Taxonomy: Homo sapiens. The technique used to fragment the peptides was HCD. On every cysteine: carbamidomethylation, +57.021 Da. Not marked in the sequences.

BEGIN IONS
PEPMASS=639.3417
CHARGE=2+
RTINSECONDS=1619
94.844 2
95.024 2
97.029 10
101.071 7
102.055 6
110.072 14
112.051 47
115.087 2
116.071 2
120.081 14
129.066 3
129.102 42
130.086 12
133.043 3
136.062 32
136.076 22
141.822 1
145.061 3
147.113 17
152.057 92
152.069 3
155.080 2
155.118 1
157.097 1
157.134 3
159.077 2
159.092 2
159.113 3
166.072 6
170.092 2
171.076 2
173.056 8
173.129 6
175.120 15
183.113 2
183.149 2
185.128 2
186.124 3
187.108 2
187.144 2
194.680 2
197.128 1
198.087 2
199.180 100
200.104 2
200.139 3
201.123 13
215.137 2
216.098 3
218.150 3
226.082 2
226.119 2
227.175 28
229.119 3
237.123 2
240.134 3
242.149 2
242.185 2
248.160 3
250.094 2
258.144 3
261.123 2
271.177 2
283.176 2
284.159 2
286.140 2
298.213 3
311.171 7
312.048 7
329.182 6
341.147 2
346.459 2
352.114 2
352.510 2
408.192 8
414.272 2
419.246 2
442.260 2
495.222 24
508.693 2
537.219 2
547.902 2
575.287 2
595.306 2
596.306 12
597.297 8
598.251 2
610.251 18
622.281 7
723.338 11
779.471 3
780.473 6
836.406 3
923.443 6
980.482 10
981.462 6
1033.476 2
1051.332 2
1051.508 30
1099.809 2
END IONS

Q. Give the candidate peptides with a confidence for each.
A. IIAGSLLDSCTK
ID confidence: confident, 99%

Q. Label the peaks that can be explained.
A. 147.11: y_1; 248.16: y_2; 408.19: y_3; 495.22: y_4; 610.25: y_5; 723.34: y_6; 836.41: y_7; 923.44: y_8; 980.48: y_9; 1051.51: y_10; 227.18: b_2; 298.21: b_3; 442.26: b_5; 129.10: y_1-H2O; 130.09: y_1-NH3; 199.18: a_2; 414.27: a_5; 198.09: int AGS-H2O; 216.10: int AGS; 240.13: int GSL-H2O; 242.15: int IAG; 258.14: int GSL; 329.18: int IAGS; 133.04: imm(C(cam))

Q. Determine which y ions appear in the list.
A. y1, y2, y3, y4, y5, y6, y7, y8, y9 and y10.